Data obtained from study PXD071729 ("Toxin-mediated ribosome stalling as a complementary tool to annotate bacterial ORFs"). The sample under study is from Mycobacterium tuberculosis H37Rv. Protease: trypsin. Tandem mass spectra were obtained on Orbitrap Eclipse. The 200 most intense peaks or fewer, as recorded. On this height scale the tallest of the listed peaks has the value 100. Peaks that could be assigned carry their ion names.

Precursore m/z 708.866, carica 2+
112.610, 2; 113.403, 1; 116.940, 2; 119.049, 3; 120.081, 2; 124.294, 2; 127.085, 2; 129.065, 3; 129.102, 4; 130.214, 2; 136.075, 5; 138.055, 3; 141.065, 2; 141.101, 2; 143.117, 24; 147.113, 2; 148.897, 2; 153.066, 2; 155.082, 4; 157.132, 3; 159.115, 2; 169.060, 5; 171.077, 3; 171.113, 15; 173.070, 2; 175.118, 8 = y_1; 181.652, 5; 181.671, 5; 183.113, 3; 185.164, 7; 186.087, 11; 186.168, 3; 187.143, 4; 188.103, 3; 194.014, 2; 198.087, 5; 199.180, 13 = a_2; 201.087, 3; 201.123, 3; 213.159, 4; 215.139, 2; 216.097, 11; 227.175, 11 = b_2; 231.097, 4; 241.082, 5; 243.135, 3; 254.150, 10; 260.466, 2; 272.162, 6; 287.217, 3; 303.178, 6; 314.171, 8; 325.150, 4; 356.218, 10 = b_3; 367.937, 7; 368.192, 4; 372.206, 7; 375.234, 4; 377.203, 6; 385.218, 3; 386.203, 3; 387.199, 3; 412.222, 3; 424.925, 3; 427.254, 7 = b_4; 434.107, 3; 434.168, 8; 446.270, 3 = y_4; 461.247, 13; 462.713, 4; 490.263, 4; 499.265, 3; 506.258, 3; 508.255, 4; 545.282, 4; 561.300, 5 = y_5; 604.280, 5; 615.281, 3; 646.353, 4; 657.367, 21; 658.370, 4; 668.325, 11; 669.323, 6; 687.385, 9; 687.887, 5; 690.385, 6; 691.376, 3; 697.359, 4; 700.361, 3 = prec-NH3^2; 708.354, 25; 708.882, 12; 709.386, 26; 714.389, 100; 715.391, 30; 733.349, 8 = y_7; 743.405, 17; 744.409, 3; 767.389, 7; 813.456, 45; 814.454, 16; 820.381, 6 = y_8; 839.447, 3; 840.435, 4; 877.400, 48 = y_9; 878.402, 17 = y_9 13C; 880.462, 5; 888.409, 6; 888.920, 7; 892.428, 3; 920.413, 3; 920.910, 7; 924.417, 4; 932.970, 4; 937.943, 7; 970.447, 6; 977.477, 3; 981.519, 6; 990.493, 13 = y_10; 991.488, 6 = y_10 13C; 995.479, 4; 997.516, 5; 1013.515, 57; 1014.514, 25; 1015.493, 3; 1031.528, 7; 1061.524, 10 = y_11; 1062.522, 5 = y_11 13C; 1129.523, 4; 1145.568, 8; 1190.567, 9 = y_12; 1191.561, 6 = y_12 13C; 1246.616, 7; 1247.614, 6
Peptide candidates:
1. ILEAIGSGDDSLAR, 0.90
Monoisotopic mass: 1415.7256 Da; Cleavages seen: 9 of 13; Source protein: Probable transcriptional regulatory protein (Probably GntR-family) (Rv3060c, P95098); Position in protein: 462-475; Protein's organism: Mycobacterium tuberculosis; Neutral mass: 1415.717 Da; Residues whose order the peaks leave open: G8-D9, S11-A13